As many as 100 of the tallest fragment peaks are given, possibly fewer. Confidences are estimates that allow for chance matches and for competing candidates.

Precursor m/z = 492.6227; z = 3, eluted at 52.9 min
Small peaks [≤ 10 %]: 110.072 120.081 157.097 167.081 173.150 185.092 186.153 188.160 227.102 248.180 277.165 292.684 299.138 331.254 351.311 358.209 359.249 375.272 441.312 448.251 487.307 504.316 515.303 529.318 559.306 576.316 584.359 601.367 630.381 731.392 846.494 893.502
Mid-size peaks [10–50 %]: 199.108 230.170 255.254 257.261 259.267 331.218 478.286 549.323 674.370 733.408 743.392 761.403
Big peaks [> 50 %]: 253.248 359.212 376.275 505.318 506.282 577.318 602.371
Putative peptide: (tmt)-EFAPSIPEK(tmt)
How sure: secure
Modified residues: a TMT 6/10/11-plex tag on the N-terminus and a TMT 6/10/11-plex tag on K9 | Calculated monoisotopic mass: 1474.8437 Da | Precursor error: +1.7 ppm | Intensity explained: 79% | Cleavages seen: 8 of 8 | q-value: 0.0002 | Observed mass: 1474.846 Da | Stretches of unproven order: none
Annotation: 120.081 [immonium F], 157.097 [int PS-CO], 167.081 [int PS-H2O], 185.092 [int PS], 199.108 [int PE-CO], 227.102 [int PE], 230.170 [cleaved tag], 292.684 [y3-H2O(2+)], 331.218 [a1], 359.212 [b1], 359.249 [y1-NH3], 376.275 [y1], 478.286 [a2], 487.307 [y2-H2O], 505.318 [y2], 506.282 [b2], 549.323 [a3], 559.306 [b3-H2O], 577.318 [b3], 584.359 [y3-H2O], 602.371 [y3], 674.370 [b4], 733.408 [a5], 743.392 [b5-H2O], 761.403 [b5]

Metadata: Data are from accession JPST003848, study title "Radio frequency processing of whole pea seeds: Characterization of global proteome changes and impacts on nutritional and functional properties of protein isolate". The sample was prepared from Lathyrus oleraceus subsp. oleraceus. Sample details: material: seed protein isolate. Digest: trypsin. Acquisition instrument: Q Exactive.